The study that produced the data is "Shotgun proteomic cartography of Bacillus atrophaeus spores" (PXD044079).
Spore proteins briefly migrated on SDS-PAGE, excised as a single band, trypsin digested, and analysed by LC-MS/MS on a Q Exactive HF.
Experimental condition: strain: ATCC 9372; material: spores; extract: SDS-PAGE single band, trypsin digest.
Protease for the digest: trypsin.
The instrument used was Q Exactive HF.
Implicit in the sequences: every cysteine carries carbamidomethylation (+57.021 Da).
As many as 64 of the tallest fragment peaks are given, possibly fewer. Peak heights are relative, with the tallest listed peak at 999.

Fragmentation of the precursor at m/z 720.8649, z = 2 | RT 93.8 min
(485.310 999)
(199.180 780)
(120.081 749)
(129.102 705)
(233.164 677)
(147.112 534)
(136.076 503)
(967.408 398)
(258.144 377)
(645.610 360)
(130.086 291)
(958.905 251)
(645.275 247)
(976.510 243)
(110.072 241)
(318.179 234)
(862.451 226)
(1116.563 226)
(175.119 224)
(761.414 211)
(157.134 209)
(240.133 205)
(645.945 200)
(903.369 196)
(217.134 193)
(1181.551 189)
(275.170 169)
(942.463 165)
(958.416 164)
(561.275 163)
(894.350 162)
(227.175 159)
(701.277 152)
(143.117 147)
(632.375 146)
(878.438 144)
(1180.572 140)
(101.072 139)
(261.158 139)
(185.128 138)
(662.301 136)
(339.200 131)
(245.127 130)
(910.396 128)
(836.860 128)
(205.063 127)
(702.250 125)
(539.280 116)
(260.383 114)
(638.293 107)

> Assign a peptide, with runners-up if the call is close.
LFGM[+15.9949]NTEFPLQK
Confidence in the match: 99%

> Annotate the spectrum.
101.07 = imm Q, 120.08 = imm F, 129.10 = y1-H2O, 130.09 = y1-NH3, 147.11 = y1, 205.06 = internal-GM[+15.9949], 217.13 = internal-FP-CO, 233.16 = a2, 245.13 = internal-FP, 258.14 = y2-NH3, 261.16 = b2, 275.17 = y2, 318.18 = b3, 339.20 = internal-PLQ, 485.31 = y4, 632.38 = y5, 662.30 = b6-H2O, 761.41 = y6, 862.45 = y7, 976.51 = y8, 1116.56 = y10-CH4SO, 1180.57 = y10

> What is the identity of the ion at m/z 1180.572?
You are looking at y10 at m/z 1180.572, which corresponds to the last 10 residues (GMNTEFPLQK), charge 1+.